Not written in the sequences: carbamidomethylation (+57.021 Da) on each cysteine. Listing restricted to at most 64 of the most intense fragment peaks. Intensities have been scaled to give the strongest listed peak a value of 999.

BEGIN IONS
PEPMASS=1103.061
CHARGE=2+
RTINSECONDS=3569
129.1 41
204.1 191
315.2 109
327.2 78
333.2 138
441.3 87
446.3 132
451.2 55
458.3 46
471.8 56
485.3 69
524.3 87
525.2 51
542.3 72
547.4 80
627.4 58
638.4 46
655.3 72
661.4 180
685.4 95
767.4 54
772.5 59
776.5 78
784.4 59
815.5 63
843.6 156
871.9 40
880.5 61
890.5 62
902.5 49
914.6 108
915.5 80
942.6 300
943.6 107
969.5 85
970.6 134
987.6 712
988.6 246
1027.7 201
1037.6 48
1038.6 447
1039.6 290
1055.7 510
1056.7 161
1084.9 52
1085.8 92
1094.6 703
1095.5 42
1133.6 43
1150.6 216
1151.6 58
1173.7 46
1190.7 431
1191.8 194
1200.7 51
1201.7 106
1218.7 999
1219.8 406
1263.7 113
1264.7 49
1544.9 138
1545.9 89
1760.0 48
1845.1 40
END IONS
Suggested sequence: QRAESISAVLYPNDNTLEGK
Posterior probability: 99%
Lower-ranked matches: none
Chemical formula: C94H153N27O34; Matched intensity: 78%; Protein: Alpha-1,4 glucan phosphorylase (TGME49_310670, S8EYF4); Location: 319-338; Residues the ladder does not order: Q1-E4, S5-I6, G19-K20
Peaks accounted for: 129.1 = y1-H2O, 204.1 = y2, 315.2 = y3-H2O, 333.2 = y3, 446.3 = y4, 485.3 = b4, 547.4 = y5, 661.4 = y6, 685.4 = b6, 772.5 = b7, 776.5 = y7, 815.5 = a8, 843.6 = b8, 880.5 = b16^2, 890.5 = y8, 914.6 = a9, 942.6 = b9, 943.6 = b9 iso1, 969.5 = y9-H2O, 970.6 = y9-NH3, 987.6 = y9, 988.6 = y9 iso1, 1027.7 = a10, 1037.6 = b10-H2O, 1038.6 = b10-NH3, 1039.6 = b10-NH3 iso1, 1055.7 = b10, 1056.7 = b10 iso1, 1133.6 = y10-NH3, 1150.6 = y10, 1151.6 = y10 iso1, 1190.7 = a11, 1200.7 = b11-H2O, 1201.7 = b11-NH3, 1218.7 = b11, 1219.8 = b11 iso1, 1263.7 = y11, 1264.7 = y11 iso1, 1544.9 = b14, 1545.9 = b14 iso1, 1760.0 = b16

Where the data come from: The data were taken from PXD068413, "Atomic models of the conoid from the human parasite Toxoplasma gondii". Derived from Toxoplasma gondii. Proteolysis: trypsin. For these measurements the instrument was Orbitrap Eclipse. Fragment tolerance: 0.5 m/z.